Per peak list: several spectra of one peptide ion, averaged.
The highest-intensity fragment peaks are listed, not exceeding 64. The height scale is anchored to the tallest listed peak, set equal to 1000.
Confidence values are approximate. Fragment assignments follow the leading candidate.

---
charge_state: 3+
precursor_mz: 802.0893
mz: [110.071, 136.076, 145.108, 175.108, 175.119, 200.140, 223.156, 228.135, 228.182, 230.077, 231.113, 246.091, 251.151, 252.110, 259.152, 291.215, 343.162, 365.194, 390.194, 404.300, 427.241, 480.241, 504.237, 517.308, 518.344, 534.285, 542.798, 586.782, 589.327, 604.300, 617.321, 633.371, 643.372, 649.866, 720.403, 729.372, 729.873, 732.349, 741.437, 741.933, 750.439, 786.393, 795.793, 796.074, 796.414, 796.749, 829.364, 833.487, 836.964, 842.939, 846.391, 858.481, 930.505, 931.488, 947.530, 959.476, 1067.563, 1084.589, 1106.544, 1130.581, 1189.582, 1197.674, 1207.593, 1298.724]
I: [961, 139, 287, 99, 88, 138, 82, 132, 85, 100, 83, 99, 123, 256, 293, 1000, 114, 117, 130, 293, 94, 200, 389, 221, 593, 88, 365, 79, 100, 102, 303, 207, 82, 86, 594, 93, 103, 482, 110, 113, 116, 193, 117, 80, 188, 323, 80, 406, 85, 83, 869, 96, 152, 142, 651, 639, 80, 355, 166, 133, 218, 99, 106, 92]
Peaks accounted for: [(291.215, "y1 +K(+144.10)"), (404.300, "y2 +I"), (518.344, "y3 +N"), (633.371, "y4 +D"), (720.403, "y5 +S"), (833.487, "y6 +L"), (947.530, "y7 +N"), (1084.589, "y8 +H"), (542.798, "y8^2"), (1197.674, "y9 +L"), (1298.724, "y10 +T"), (649.866, "y10^2"), (836.964, "y13^2 +NLF"), (259.152, "b1 +(+144.10)-N"), (390.194, "b2 +M"), (504.237, "b3 +N"), (617.321, "b4 +L"), (732.349, "b5 +D"), (846.391, "b6 +N"), (959.476, "b7 +L"), (1106.544, "b8 +F"), (1207.593, "b9 +T"), (729.372, "b11^2 +LH"), (786.393, "b12^2 +N"), (842.939, "b13^2 +L"), (930.505, "y7-NH3"), (1067.563, "y8-NH3"), (534.285, "y8-NH3^2"), (829.364, "b6-NH3"), (1189.582, "b9-H2O"), (589.327, "a4"), (931.488, "a7"), (796.414, "precursor-NH3^3"), (200.140, "int NL-CO"), (223.156, "int LH-CO"), (228.135, "int NL"), (230.077, "int DN"), (246.091, "int MN"), (251.151, "int LH"), (252.110, "int HN"), (343.162, "int NLD"), (365.194, "int LHN"), (110.071, "imm(H)"), (145.108, "cleaved tag"), (729.873, "b11^2 M+1"), (796.749, "precursor-NH3^3 M+1")]
Best candidate: (+144.10)-NMNLDNLFTLHNLSDNIK(+144.10) [near certain, 99%]
Modifications: an iTRAQ 4-plex tag on the N-terminus and an iTRAQ 4-plex tag on K18
Molecular formula: C99[13C]6H170N28[15N]2O32S
Theoretical neutral mass: 2403.2460 Da
Matched intensity: 86%
Cleavages seen: 17 of 17
Order not shown by the fragments: none

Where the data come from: The sample is from Plasmodium falciparum. Precursor fragmentation: HCD.